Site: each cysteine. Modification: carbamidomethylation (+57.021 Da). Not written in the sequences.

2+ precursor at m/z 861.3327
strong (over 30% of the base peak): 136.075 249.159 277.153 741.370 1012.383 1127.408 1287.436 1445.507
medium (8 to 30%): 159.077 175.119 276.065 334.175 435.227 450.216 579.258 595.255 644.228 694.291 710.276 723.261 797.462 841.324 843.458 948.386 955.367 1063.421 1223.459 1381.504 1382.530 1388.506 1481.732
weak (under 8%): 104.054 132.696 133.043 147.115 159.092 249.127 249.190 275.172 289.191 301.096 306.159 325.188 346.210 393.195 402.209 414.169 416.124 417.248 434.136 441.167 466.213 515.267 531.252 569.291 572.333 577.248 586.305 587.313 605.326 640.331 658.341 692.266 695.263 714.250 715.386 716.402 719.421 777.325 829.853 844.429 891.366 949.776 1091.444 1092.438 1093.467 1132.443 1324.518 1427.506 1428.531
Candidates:
1. YLGTCDGNM(+15.99)DEGSMR: 99%
Modified residues: oxidation on M9
Measured neutral mass: 1720.651 Da
Residues whose order the peaks leave open: Y1-L2
Peak labels: 104.054 (imm. M), 133.043 (imm. C(cam)), 136.075 (imm. Y), 159.077 (internal GT), 175.119 (y1), 249.159 (a2), 276.065 (internal CD), 277.153 (b2), 306.159 (y2), 334.175 (b3), 393.195 (y3), 434.136 (internal GTCD), 435.227 (b4), 450.216 (y4), 577.248 (b5-H2O), 579.258 (y5), 595.255 (b5), 644.228 (y11(2+)), 692.266 (b6-H2O), 694.291 (y6), 710.276 (b6), 714.250 (y13-H2O(2+)), 723.261 (y13(2+)), 777.325 (y7-CH4SO), 841.324 (y7), 891.366 (y8-CH4SO), 948.386 (y9-CH4SO), 955.367 (y8), 1012.383 (y9), 1063.421 (y10-CH4SO), 1127.408 (y10), 1287.436 (y11), 1388.506 (y12), 1427.506 (y13-H2O), 1445.507 (y13)

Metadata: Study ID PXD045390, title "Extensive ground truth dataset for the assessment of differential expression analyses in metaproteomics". Digestion protease: trypsin. Peptides were fragmented with HCD and the spectra were recorded on Orbitrap Exploris 480.